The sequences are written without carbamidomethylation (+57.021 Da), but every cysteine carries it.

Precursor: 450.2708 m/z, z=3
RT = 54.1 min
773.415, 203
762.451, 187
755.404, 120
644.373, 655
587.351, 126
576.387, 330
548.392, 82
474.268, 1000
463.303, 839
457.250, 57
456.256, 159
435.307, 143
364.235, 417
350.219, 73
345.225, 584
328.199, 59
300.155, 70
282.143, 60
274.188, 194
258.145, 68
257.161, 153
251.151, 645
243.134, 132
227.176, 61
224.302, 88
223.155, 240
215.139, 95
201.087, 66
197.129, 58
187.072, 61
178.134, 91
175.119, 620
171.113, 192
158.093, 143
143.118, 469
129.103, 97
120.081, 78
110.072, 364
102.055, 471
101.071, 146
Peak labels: [(175.119, "y1"), (274.188, "y2"), (345.225, "y3"), (474.268, "y4"), (587.351, "y5"), (644.373, "y6"), (773.415, "y7"), (251.151, "b2"), (364.235, "b3"), (463.303, "b4"), (576.387, "b5"), (762.451, "b7"), (158.093, "y1-NH3"), (257.161, "y2-NH3"), (328.199, "y3-NH3"), (456.256, "y4-H2O"), (755.404, "y7-H2O"), (223.155, "a2"), (435.307, "a4"), (548.392, "a5"), (143.118, "internal-GL-CO"), (171.113, "internal-GL"), (187.072, "internal-EG"), (201.087, "internal-EA"), (215.139, "internal-LE-CO"), (227.176, "internal-LL"), (243.134, "internal-LE"), (282.143, "internal-LEG-H2O"), (300.155, "internal-LEG"), (102.055, "imm. E"), (110.072, "imm. H")]
Match: HLLVLEGLEAVR
Estimated confidence: 0.99
Explained intensity: 92% | Cleavages seen: 10 of 11 | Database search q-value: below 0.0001 | Protein: DNA topoisomerase (ATP-hydrolyzing) (OGH68_27810, A0ABY6IFD4) | Protein's organism: Streptomyces peucetius | Observed mass: 1347.791 Da

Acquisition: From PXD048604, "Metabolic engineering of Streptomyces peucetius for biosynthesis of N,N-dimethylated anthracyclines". In terms of species, the sample is from Streptomyces peucetius subsp. caesius. Proteolysis: trypsin. Recorded with HCD fragmentation (instrument: Q Exactive HF).